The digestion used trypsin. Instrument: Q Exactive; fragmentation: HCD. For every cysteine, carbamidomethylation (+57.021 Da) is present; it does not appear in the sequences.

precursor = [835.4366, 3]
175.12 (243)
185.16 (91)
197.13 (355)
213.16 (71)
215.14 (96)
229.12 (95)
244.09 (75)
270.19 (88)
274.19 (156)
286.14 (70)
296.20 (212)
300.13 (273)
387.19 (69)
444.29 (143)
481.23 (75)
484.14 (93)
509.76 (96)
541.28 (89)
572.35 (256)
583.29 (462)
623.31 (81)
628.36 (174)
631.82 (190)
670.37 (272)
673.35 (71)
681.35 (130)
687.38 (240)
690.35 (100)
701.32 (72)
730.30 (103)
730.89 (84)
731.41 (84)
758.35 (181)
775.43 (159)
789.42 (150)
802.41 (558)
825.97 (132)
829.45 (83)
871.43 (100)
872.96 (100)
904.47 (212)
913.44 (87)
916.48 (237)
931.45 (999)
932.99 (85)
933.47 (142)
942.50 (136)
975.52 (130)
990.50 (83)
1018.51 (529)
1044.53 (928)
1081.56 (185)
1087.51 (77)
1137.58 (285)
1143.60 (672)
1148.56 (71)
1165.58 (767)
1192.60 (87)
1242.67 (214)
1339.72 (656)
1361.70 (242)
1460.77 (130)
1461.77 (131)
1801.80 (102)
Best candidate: RLPNFFENFPVVLQ[+0.9840]DDQGIVR
Reliability: almost certain, 99%
Chemical formula: C115H174N30O33
Cleavages seen: 16 of 20
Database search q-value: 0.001
Order not shown by the fragments: R1-L2, P3-F5, G18-I19
Matched peaks: [(175.12, "y1"), (185.16, "internal VL-CO"), (197.13, "internal PV"), (213.16, "internal VL"), (244.09, "internal EN"), (270.19, "b2"), (274.19, "y2"), (296.20, "internal PVV"), (444.29, "y4"), (509.76, "b8++"), (572.35, "y5"), (583.29, "b9++"), (623.31, "b10-NH3++"), (628.36, "b5"), (631.82, "b10++"), (670.37, "y12++"), (681.35, "b11++"), (687.38, "y6"), (730.89, "b12++"), (775.43, "b6"), (802.41, "y7"), (904.47, "b7"), (913.44, "y8-H2O"), (931.45, "y8"), (1018.51, "b8"), (1044.53, "y9"), (1137.58, "a9"), (1143.60, "y10"), (1148.56, "b9-NH3"), (1165.58, "b9"), (1242.67, "y11"), (1339.72, "y12"), (1361.70, "b11"), (1460.77, "b12"), (1461.77, "b12 isotope")]